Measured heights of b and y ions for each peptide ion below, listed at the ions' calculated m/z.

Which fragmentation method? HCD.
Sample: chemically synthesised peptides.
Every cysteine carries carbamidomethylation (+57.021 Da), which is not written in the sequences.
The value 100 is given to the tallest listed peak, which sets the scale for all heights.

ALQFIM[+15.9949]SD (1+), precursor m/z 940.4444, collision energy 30
185.13 13 b2
313.19 100 b3
368.11 37 y3
460.26 77 b4
481.20 16 y4
573.34 14 b5
628.26 8 y5
720.37 4 b6
756.32 4 y6

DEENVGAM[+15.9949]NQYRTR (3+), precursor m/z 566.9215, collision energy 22
245.08 21 b2
374.12 7 b3
488.16 8 b4
492.74 4 y7²⁺
528.26 6 y8²⁺
556.77 100 y9²⁺
587.23 13 b5
606.30 20 y10²⁺
663.32 36 y11²⁺
727.84 54 y12²⁺

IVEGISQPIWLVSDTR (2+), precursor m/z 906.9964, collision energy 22
175.12 2 y1
213.16 16 b2
276.17 11 y2
342.20 9 b3
391.19 4 y3
399.22 28 b4
478.23 38 y4
512.31 40 b5
543.80 2 y9²⁺
577.29 17 y5
599.34 12 b6
607.83 2 y10²⁺
651.35 1 y11²⁺
690.38 19 y6
727.40 42 b7
736.40 7 y13²⁺
800.92 32 y14²⁺
824.45 2 b8
850.45 4 y15²⁺
876.46 18 y7
937.54 7 b9
989.54 3 y8
1086.59 100 y9
1123.61 5 b10
1214.65 17 y10
1236.70 3 b11
1301.68 53 y11
1335.77 6 b12
1414.77 3 y12
1471.79 8 y13
1600.83 5 y14

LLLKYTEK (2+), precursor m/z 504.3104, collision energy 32
147.11 15 y1
227.18 40 b2
276.16 5 y2
334.68 3 y5²⁺
340.26 2 b3
377.20 13 y3
391.23 16 y6²⁺
447.77 27 y7²⁺
540.27 35 y4
631.42 2 b5
668.36 41 y5
732.47 2 b6
781.45 100 y6
861.51 3 b7
894.53 25 y7

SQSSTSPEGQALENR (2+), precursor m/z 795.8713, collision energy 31
175.12 4 y1
216.10 44 b2
289.16 12 y2
303.13 16 b3
390.16 4 b4
418.20 11 y3
491.21 2 b5
507.25 13 y9²⁺
531.29 9 y4
550.77 5 y10²⁺
578.24 2 b6
602.33 13 y5
730.38 3 y6
787.41 20 y7
916.45 6 y8
1013.50 100 y9
1100.53 36 y10
1201.58 17 y11
1288.61 13 y12
1375.64 25 y13

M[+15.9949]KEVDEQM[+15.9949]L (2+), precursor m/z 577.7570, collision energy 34
132.10 30 y1
276.14 59 b2
279.14 100 y2
310.14 4 b5²⁺
374.66 31 b6²⁺
405.18 51 b3
407.20 17 y3
438.69 31 b7²⁺
504.25 46 b4
512.21 17 b8²⁺
619.28 50 b5
748.32 45 b6
750.33 6 y6
876.38 58 b7
1023.41 6 b8

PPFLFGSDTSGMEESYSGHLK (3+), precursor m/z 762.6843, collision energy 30
147.11 16 y1
260.20 15 y2
342.18 13 b3
352.69 4 y6²⁺
396.21 10 y7²⁺
397.26 16 y3
454.28 23 y4
455.27 31 b4
460.73 3 y8²⁺
541.31 53 y5
590.77 4 y10²⁺
602.33 26 b5
659.36 9 b6
662.80 4 y12²⁺
704.37 58 y6
746.39 22 b7
791.40 100 y7
861.41 51 b8
920.45 87 y8
962.46 18 b9
1013.93 7 b19²⁺
1049.49 89 y9
1106.52 82 b11
1180.53 15 y10
1237.55 38 y11
1324.58 10 y12
1366.60 9 b13

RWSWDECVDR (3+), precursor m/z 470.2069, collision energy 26
175.12 27 y1
195.11 4 y3²⁺
275.13 17 y4²⁺
290.15 47 y2
308.65 10 b4²⁺
339.65 3 y5²⁺
343.19 17 b2
366.17 5 b5²⁺
389.21 83 y3
397.16 1 y6²⁺
430.22 41 b3
430.69 6 b6²⁺
549.24 100 y4
616.30 38 b4
678.29 42 y5
731.33 72 b5
793.31 28 y6
860.37 31 b6
1020.40 4 b7

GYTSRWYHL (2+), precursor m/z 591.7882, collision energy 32
221.09 10 b2
269.16 50 y2
432.22 5 y3
481.75 6 y7²⁺
526.24 26 b8²⁺
565.27 16 b5
751.35 18 b6
774.40 4 y5
861.44 15 y6
914.42 100 b7
962.48 35 y7
1051.47 7 b8

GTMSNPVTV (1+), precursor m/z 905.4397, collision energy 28
219.13 15 y2
290.12 3 b3
318.20 2 y3
415.26 100 y4
491.19 9 b5
529.30 6 y5
588.24 9 b6
687.31 21 b7
788.36 16 b8